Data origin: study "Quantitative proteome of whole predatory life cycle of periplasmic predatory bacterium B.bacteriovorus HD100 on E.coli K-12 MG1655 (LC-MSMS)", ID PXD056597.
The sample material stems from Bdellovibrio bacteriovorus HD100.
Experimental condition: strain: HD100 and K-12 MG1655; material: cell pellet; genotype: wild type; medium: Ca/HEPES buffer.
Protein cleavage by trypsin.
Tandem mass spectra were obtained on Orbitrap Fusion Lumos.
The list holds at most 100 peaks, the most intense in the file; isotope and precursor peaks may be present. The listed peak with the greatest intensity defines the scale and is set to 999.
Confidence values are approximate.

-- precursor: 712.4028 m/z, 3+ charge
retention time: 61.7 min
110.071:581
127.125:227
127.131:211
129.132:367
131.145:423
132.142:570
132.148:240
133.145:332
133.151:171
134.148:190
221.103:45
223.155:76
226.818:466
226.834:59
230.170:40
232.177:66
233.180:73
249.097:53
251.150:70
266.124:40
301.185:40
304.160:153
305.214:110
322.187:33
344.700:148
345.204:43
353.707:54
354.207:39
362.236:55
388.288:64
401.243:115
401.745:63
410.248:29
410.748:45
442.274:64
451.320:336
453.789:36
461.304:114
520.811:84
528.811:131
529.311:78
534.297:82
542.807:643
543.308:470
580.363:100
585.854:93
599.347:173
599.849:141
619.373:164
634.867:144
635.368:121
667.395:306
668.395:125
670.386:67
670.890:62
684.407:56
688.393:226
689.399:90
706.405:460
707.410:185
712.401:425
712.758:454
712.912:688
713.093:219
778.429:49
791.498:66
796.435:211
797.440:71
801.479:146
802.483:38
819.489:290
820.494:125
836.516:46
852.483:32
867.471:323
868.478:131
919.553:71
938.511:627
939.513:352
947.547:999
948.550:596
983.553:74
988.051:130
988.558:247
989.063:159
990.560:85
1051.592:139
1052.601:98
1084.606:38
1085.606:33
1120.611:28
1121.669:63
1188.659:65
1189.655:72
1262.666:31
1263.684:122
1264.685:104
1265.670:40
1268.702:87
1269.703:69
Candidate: [TMTpro]-GVSASIQHIAAESEK[TMTpro] - 99%
Molecular formula: C80[13C]14H157N21[15N]4O30
Calculated mass: 2134.1879 Da
Mass error: -0.6 ppm
Intensity explained: 72%
Backbone bonds with an ion: 13 of 14
Organism: Bdellovibrio bacteriovorus
Neutral mass: 2134.187 Da
Peak annotations: 451.32 y1, 580.36 y2, 667.40 y3, 796.44 y4, 867.47 y5, 938.51 y6, 1051.59 y7, 1188.66 y8, 362.24 b1, 461.30 b2, 619.37 b4, 706.41 b5, 819.49 b6, 947.55 b7, 1084.61 b8, 542.81 b8 2+, 599.35 b9 2+, 634.87 b10 2+, 670.39 b11 2+, 778.43 b13 2+, 688.39 b5-H2O, 801.48 b6-H2O, 534.30 b8-NH3 2+, 791.50 a6, 919.55 a7, 712.40 precursor 3+, 223.16 int HI-CO, 251.15 int HI, 266.12 int QH, 322.19 int HIA, 110.07 H immonium, 305.21 intact tag, 127.13 tag reporter, 127.13 tag reporter, 129.13 tag reporter, 131.15 tag reporter, 132.14 tag reporter, 132.15 tag reporter, 133.15 tag reporter, 133.15 tag reporter, 134.15 tag reporter, 543.31 b8 2+ isotope, 599.85 b9 2+ isotope, 635.37 b10 2+ isotope, 668.40 y3 isotope, 670.89 b11 2+ isotope, 689.40 b5-H2O isotope, 707.41 b5 isotope, 797.44 y4 isotope, 802.48 b6-H2O isotope, 820.49 b6 isotope, 868.48 y5 isotope, 939.51 y6 isotope, 948.55 b7 isotope, 1052.60 y7 isotope, 1085.61 b8 isotope, 1189.66 y8 isotope